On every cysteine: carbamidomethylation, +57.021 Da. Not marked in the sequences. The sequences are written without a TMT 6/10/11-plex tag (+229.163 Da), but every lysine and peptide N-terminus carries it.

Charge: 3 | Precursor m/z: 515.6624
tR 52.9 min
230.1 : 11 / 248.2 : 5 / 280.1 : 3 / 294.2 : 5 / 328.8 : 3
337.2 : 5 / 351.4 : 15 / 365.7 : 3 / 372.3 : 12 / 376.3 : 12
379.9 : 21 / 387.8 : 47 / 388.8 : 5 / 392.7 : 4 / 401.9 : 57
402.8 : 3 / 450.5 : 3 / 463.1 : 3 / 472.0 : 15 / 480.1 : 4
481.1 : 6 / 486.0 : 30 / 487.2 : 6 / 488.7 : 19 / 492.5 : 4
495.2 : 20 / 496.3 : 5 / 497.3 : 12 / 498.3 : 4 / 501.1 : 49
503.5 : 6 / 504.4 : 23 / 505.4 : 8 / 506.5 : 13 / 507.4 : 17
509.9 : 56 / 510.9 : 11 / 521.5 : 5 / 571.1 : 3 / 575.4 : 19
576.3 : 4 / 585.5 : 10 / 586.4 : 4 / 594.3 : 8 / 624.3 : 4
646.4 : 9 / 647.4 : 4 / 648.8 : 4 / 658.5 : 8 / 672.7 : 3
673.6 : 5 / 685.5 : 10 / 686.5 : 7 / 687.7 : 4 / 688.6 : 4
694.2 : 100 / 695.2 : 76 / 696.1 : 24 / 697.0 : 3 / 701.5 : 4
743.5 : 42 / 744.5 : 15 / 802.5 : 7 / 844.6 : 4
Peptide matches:
* KNTPAAQK	99%
Modified residues: only the fixed ones
Molecular formula: C60[13C]12H124N15[15N]3O18
Monoisotopic mass: 1543.9655 Da
Precursor error: -0.1 ppm
Bonds covered: 6 of 7
Protein: Zinc finger protein 800 (ZNF800, Q2TB10)
Taxon: Homo sapiens
Precursor neutral mass: 1543.965 Da
Residues whose order the peaks leave open: K1-N2
Labelled peaks:
230.1 : 11 [unknown] / 248.2 : 5 [unknown] / 280.1 : 3 [unknown] / 294.2 : 5 [unknown] / 328.8 : 3 [unknown]
337.2 : 5 [unknown] / 351.4 : 15 [b2^2] / 365.7 : 3 [unknown] / 372.3 : 12 [y5^2] / 376.3 : 12 [y1]
379.9 : 21 [unknown] / 387.8 : 47 [unknown] / 388.8 : 5 [unknown] / 392.7 : 4 [unknown] / 401.9 : 57 [b3^2]
402.8 : 3 [unknown] / 450.5 : 3 [b4^2] / 463.1 : 3 [unknown] / 472.0 : 15 [unknown] / 480.1 : 4 [unknown]
481.1 : 6 [unknown] / 486.0 : 30 [b5^2] / 487.2 : 6 [unknown] / 488.7 : 19 [unknown] / 492.5 : 4 [unknown]
495.2 : 20 [unknown] / 496.3 : 5 [unknown] / 497.3 : 12 [unknown] / 498.3 : 4 [unknown] / 501.1 : 49 [unknown]
503.5 : 6 [unknown] / 504.4 : 23 [y2] / 505.4 : 8 [y2 iso1] / 506.5 : 13 [unknown] / 507.4 : 17 [unknown]
509.9 : 56 [prec-H2O^3] / 510.9 : 11 [unknown] / 521.5 : 5 [b6^2] / 571.1 : 3 [unknown] / 575.4 : 19 [y3]
576.3 : 4 [y3 iso1] / 585.5 : 10 [b7^2] / 586.4 : 4 [unknown] / 594.3 : 8 [unknown] / 624.3 : 4 [unknown]
646.4 : 9 [y4] / 647.4 : 4 [y4 iso1] / 648.8 : 4 [unknown] / 658.5 : 8 [unknown] / 672.7 : 3 [unknown]
673.6 : 5 [unknown] / 685.5 : 10 [unknown] / 686.5 : 7 [unknown] / 687.7 : 4 [unknown] / 688.6 : 4 [unknown]
694.2 : 100 [unknown] / 695.2 : 76 [unknown] / 696.1 : 24 [unknown] / 697.0 : 3 [unknown] / 701.5 : 4 [b2]
743.5 : 42 [y5] / 744.5 : 15 [y5 iso1] / 802.5 : 7 [b3] / 844.6 : 4 [y6]

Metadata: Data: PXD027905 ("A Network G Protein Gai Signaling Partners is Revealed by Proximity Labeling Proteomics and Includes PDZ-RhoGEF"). The specimen is from Homo sapiens. Proteolysis was carried out with trypsin. Peptides were fragmented with CID and the spectra were recorded on Orbitrap Fusion. Expect fragment mass errors of up to 0.5 m/z.